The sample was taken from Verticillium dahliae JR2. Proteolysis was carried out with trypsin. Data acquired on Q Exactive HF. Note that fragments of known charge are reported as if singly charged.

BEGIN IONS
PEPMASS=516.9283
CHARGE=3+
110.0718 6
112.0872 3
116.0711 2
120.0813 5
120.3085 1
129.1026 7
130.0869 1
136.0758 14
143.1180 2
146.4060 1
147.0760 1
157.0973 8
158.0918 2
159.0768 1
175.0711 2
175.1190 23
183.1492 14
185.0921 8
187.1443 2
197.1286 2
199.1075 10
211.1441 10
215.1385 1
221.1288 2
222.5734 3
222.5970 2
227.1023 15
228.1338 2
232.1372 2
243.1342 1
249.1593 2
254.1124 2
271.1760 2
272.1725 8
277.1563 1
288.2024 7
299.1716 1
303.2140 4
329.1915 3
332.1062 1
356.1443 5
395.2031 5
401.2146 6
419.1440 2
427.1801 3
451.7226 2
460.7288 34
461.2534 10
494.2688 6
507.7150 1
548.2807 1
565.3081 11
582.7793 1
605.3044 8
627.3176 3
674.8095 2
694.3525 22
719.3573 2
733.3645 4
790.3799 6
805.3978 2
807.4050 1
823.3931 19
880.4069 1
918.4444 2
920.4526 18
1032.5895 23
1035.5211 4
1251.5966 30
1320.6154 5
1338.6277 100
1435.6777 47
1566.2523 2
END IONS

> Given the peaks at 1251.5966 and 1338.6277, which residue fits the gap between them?
Here the gap is 87.0311, a match for serine (S) with its residue mass of 87.0320.

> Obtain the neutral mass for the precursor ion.
Mass (neutral) 1547.763 Da, computed as (m/z − 1.00728) × 3.

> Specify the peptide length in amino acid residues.
13 residues.

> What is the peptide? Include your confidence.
{"LPSSEDIYSRPER": "99%"}

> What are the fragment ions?
175.1190 is y1+, 401.2146 is y3+, 807.4050 is y6+, 1035.5211 is y8+, 1251.5966 is y10+, 1338.6277 is y11+, 1435.6777 is y12+, 211.1441 is b2+, 158.0918 is y1-NH3+, 627.3176 is y5-NH3+, 790.3799 is y6-NH3+, 395.2031 is y6-H2O++, 1320.6154 is y11-H2O+, 183.1492 is a2+, 147.0760 is internal SS-CO, 157.0973 is internal PS-CO, 175.0711 is internal SS, 185.0921 is internal PS, 199.1075 is internal PE-CO, 227.1023 is internal PE, 249.1593 is internal IY-CO, 277.1563 is internal IY, 332.1062 is internal SED, 419.1440 is internal SSED, 112.0872 is immonium R-NH3, 136.0758 is immonium Y

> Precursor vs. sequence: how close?
Calc. m/z 516.9266, error +3.3 ppm.

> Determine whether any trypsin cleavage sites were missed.
No, none.

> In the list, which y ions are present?
y1, y3, y6, y8, y10, y11 and y12.